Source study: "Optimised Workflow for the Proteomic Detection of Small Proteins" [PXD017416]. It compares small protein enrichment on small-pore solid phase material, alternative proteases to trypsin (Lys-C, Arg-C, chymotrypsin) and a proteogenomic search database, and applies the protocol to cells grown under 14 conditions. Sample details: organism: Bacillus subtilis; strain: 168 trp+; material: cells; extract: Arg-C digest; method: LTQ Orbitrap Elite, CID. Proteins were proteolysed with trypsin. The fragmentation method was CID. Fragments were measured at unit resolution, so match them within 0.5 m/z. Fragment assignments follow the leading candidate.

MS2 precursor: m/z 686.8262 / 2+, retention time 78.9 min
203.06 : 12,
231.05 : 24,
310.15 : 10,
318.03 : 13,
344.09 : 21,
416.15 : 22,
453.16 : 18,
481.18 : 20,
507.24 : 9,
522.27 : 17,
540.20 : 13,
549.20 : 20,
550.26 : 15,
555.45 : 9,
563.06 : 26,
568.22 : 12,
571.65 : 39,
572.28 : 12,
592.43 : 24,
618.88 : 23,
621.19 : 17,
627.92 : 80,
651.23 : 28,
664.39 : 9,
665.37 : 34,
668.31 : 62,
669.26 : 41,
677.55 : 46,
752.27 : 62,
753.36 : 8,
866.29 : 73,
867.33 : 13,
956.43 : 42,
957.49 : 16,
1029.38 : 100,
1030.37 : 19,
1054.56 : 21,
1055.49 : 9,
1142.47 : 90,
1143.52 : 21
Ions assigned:
y2 +YK	310.15
y4 +EE	568.22
y5 +P	665.37
y6 +S	752.27
y7 +N	866.29
y8 +Y	1029.38
y9 +I	1142.47
y9^2	571.65
b2 +MV	231.05
b3 +I	344.09
b4 +Y	507.24
b5 +N	621.19
a2	203.06
p-H2O^2	677.55
y6 M+1	753.36
y7 M+1	867.33
y8 M+1	1030.37
y9 M+1	1143.52
ID: MVIYNSPEEYK (high)
Modified residues: none | Calculated monoisotopic mass: 1371.6381 Da | Precursor error: -0.2 ppm | Bond coverage: 7 of 10 | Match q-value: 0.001 | Measured neutral mass: 1371.638 Da | Termini: one end was not made by the enzyme